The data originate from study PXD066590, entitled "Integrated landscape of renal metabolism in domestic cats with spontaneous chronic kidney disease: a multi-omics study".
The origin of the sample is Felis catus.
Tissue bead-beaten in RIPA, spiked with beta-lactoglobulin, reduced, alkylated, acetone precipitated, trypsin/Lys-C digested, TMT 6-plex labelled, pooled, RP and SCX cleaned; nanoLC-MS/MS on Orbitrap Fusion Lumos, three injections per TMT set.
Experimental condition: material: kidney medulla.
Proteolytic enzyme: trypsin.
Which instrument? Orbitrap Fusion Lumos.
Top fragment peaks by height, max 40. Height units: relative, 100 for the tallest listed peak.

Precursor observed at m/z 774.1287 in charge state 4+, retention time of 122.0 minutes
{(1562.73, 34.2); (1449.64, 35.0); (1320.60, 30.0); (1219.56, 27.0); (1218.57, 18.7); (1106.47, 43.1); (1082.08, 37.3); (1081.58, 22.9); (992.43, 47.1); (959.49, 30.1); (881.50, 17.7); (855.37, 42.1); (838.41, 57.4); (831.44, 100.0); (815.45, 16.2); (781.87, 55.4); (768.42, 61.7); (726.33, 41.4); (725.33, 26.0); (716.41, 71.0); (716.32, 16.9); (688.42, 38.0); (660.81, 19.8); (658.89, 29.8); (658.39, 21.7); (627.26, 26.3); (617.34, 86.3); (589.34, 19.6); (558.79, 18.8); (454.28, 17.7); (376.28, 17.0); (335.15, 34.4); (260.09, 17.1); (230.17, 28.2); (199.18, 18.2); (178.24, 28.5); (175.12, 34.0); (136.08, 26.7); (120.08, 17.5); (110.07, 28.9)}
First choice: RPVTYVDQSGDSIIIETLNHEVYEC[Carbamidomethyl]R
Est. probability: 0.99
Lower-ranked matches: -
Modified residues: carbamidomethylation on C25; Chemical formula: C133H209N37O46S; Calculated mass: 3092.4873 Da; Precursor mass error: -0.5 ppm; Cleavages seen: 18 of 25; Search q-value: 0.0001; Protein: Amine oxidase (MAOA, A0ABI7VU70); Residues: 841-866; Protein's organism: Felis catus; Precursor neutral mass: 3092.486 Da
Labelled peaks:
- imm. H, 110.07
- imm. Y, 136.08
- y1, 175.12
- int(SGD), 260.09
- y2, 335.15
- b4, 454.28
- a5, 589.34
- b5, 617.34
- y4, 627.26
- y10^2, 660.81
- a6, 688.42
- y11-18^2, 716.32
- b6, 716.41
- y11^2, 725.33
- y5, 726.33
- y12^2, 781.87
- b7, 831.44
- y13^2, 838.41
- y6, 855.37
- b8, 959.49
- y7, 992.43
- y8, 1106.47
- b11, 1218.57
- y9, 1219.56
- y10, 1320.60
- y11, 1449.64
- y12, 1562.73